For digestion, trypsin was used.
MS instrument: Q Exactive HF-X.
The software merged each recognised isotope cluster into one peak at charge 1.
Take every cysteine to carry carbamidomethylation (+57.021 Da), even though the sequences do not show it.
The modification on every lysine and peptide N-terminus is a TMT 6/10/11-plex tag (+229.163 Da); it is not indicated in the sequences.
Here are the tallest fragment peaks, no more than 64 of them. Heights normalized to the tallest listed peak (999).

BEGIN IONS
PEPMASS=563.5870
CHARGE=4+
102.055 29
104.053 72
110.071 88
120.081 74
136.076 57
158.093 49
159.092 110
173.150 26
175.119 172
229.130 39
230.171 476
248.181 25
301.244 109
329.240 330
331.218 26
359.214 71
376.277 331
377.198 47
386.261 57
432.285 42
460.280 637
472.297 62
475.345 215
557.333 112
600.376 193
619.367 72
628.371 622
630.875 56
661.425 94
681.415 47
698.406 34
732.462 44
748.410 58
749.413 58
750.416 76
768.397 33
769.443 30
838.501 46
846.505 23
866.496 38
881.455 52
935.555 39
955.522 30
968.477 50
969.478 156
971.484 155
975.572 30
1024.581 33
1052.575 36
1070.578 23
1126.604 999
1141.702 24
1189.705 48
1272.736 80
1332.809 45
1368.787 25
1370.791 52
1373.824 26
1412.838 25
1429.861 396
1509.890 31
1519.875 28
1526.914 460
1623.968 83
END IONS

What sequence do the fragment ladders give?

For the precursor at m/z 563.5870 in charge state 4+, the neutral mass is 2250.319 Da.

y series (read from the C-terminus; start 19.018, water plus a proton):
y1 376.277: +357.259 = K(+229.16)
y2 475.345: +99.068 = V
y3 661.425: +186.080 = W
y4 732.462: +71.037 = A
y5 846.505: +114.043 = N
y7 1332.809: +486.304 = a gap consistent with E + K(+229.16)
y8 1429.861: +97.052 = P
y9 1526.914: +97.053 = P
y10 1623.968: +97.054 = P
MH+ exceeds the last y ion by 627.36, corresponding to a gap (residues unknown)

b series, read from the N-terminus, starting from a proton (1.007):
b1 329.240: +328.233 = V with the terminal +229.16
b2 460.280: +131.040 = M
b3 557.333: +97.053 = P
b4 628.371: +71.038 = A
b ion 1519.875: +891.504 = a gap (residues unknown)

From these steps alone: VMPAPPP<gap 486.304>NAWVK.

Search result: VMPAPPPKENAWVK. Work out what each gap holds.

K(tmt)E accounts for the 486.304 gap (calc. 486.300).
Its calculated mass is 2250.317 Da, and the precursor gives 2250.319.

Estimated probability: 99%
Fragment assignments:
102.055	imm E
104.053	imm M
159.092	imm W
230.171	whole tag
301.244	a1
329.240	b1
331.218	y3++
376.277	y1
432.285	a2
460.280	b2
475.345	y2
557.333	b3
600.376	a4
628.371	b4
661.425	y3
681.415	int. PPKE
698.406	int. PKEN
732.462	y4
769.443	int. PKENA
846.505	y5
866.496	int. PPKENA
955.522	int. PKENAW
1332.809	y7
1412.838	y8-NH3
1429.861	y8
1509.890	y9-NH3
1519.875	b10
1526.914	y9
1623.968	y10